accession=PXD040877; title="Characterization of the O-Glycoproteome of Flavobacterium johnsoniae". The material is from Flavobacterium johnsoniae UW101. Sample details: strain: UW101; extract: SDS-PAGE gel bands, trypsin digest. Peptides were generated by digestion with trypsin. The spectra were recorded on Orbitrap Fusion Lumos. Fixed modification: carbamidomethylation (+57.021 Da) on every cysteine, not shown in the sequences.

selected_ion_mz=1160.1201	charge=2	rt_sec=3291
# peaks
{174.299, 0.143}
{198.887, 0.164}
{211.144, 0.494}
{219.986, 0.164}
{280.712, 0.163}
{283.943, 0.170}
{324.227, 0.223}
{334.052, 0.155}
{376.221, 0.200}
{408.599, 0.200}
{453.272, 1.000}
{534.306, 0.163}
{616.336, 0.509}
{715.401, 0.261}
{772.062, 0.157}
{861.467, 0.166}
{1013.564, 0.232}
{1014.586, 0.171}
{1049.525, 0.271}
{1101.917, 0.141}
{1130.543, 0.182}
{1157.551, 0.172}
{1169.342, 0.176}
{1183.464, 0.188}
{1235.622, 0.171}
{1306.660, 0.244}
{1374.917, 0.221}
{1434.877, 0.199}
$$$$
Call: [Delta:H(2)C(2)]-IAIEYVGQIAVSGMTIEAATQK (0.40)
Measured neutral mass: 2318.226 Da
Fragment matches:
- b4+, 453.272
- b5+, 616.336
- b2+, 211.144
- y10+, 1049.525
- b6+, 715.401
- y13+, 1306.660
- b9+, 1013.564
- b3+, 324.227
- y3+, 376.221
- y12+, 1235.622
- y8+, 861.467